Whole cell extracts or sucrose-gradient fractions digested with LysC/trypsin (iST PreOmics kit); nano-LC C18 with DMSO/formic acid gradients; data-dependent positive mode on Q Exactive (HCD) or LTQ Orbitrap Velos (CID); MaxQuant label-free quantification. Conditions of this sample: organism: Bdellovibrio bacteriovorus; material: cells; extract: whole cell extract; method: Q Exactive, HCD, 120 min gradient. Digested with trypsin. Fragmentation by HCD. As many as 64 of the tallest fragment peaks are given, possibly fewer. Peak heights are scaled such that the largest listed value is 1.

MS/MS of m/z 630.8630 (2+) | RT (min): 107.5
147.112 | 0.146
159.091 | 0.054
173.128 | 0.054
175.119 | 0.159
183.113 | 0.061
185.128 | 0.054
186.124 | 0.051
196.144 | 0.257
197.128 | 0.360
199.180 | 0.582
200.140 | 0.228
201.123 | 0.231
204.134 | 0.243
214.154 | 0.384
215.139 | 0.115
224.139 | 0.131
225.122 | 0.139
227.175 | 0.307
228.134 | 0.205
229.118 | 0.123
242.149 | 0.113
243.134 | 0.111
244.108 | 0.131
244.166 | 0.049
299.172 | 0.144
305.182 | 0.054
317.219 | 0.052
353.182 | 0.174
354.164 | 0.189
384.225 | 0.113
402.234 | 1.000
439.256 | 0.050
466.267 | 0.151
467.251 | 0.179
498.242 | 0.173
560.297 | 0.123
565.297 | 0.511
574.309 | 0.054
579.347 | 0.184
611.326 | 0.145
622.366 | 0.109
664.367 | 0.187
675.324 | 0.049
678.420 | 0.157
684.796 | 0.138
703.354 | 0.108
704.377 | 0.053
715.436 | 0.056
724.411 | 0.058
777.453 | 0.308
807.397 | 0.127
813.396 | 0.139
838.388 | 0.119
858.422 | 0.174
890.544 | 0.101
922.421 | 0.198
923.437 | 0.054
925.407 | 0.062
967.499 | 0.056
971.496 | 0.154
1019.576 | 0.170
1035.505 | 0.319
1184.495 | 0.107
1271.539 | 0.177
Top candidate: QIEILVYPTGK
Match probability: 99%
Modified residues: none | Formula: C59H97N13O17 | Calculated mass: 1259.7125 Da | Precursor mass error: -0.9 ppm | Matched intensity: 54% | Backbone bonds with an ion: 9 of 10 | Protein: Amino acid ABC transporter, periplasmic (Bd1987, Q6MLM0) | Precursor neutral mass: 1259.711 Da | Order taken from the database: Q1-I2
Ions assigned: 147.112 y1, 186.124 y2-H2O, 199.180 int IL-CO, 204.134 y2, 214.154 a2, 215.139 int IE-CO, 224.139 b2-H2O, 225.122 b2-NH3, 227.175 int IL, 242.149 b2, 243.134 int IE, 305.182 y3, 353.182 b3-H2O, 354.164 b3-NH3, 384.225 y4-H2O, 402.234 y4, 466.267 b4-H2O, 467.251 b4-NH3, 565.297 y5, 579.347 b5-H2O, 664.367 y6, 678.420 b6-H2O, 777.453 y7, 890.544 y8, 1019.576 y9
Likely also present: NLALLPSGSDSYDTFHR/3 at m/z 631.64, with 175.119 y1, 228.134 b2, 299.172 b3, 560.297 y4, 675.324 y5, 838.388 y6, 1184.495 y10